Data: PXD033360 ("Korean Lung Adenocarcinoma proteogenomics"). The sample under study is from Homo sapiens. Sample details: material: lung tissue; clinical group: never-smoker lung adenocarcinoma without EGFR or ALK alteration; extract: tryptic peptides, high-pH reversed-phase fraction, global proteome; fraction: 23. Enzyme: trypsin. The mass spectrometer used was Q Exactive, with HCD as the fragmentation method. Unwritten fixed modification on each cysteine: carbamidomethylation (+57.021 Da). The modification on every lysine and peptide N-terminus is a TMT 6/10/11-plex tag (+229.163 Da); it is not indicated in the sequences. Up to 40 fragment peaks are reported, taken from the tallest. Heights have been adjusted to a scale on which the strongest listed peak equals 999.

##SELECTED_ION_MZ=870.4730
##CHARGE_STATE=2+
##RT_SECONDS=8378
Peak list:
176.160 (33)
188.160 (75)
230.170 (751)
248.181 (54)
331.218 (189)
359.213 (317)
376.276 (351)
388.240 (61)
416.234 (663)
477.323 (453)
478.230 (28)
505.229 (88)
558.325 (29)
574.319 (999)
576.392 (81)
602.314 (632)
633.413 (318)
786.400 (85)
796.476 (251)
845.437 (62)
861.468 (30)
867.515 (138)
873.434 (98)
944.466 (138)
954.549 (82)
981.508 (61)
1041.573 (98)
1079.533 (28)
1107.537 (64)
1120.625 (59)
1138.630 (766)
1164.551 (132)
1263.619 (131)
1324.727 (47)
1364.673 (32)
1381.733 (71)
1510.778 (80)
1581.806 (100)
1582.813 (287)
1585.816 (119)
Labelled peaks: 230.170 (tag ion); 331.218 (a1); 359.213 (b1); 376.276 (y1); 388.240 (a2); 416.234 (b2); 477.323 (y2); 574.319 (a3); 576.392 (y3); 602.314 (b3); 633.413 (y4); 786.400 (b5); 796.476 (y5); 845.437 (a6); 861.468 (precursor-H2O 2+); 867.515 (y6); 873.434 (b6); 944.466 (b7); 954.549 (y7); 1041.573 (y8); 1079.533 (a8); 1107.537 (b8); 1120.625 (y9-H2O); 1138.630 (y9); 1164.551 (b9); 1263.619 (b10); 1364.673 (b11); 1381.733 (y11)
Candidate: EGWPSSAYGVTK
Match probability: 99%
Other contenders: none found
Molecular formula: C74[13C]8H124N16[15N]2O23
Error: +1.1 ppm
Matched intensity: 88%
Bonds covered: 11 of 11
Protein match: Carbonyl reductase [NADPH] 1 (CBR1, P16152)
Protein's organism: Homo sapiens
Precursor neutral mass: 1738.931 Da